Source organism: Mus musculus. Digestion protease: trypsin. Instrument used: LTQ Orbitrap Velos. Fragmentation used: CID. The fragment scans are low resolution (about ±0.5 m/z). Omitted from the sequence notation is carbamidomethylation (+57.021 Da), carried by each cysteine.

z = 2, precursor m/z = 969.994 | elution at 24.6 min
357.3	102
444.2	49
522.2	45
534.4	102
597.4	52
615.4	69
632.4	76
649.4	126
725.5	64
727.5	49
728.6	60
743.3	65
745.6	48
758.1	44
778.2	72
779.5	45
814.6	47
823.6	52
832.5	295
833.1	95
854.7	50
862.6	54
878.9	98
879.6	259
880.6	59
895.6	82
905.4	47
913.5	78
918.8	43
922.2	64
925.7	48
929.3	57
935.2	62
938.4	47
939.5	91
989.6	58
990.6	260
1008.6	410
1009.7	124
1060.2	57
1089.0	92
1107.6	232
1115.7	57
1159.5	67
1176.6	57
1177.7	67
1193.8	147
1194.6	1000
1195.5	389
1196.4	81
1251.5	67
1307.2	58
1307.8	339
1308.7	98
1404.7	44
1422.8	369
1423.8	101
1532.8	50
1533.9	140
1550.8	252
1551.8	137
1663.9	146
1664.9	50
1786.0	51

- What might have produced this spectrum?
  FQIQDISVETEDNK(+8)EK(+8)
Confidence: 99%

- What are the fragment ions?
  y4 534.4, b5-NH3 615.4, y5 649.4, b6-H2O 727.5, y14-H2O(2+) 823.6, b7 832.5, y7-NH3 862.6, y7 879.6, y7 isotope 880.6, b8-H2O 913.5, y8-H2O 990.6, y8 1008.6, y8 isotope 1009.7, y9 1107.6, y10-H2O 1176.6, y10-NH3 1177.7, y10 1194.6, y10 isotope 1195.5, y11 1307.8, y11 isotope 1308.7, y12-H2O 1404.7, y12 1422.8, y12 isotope 1423.8, y13-H2O 1532.8, y13-NH3 1533.9, y13 1550.8, y13 isotope 1551.8, y14 1663.9, y14 isotope 1664.9

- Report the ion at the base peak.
  m/z 1194.6 is identified as y10, representing the last 10 residues (SVETEDNKEK), charge 1+.

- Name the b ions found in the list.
  b7.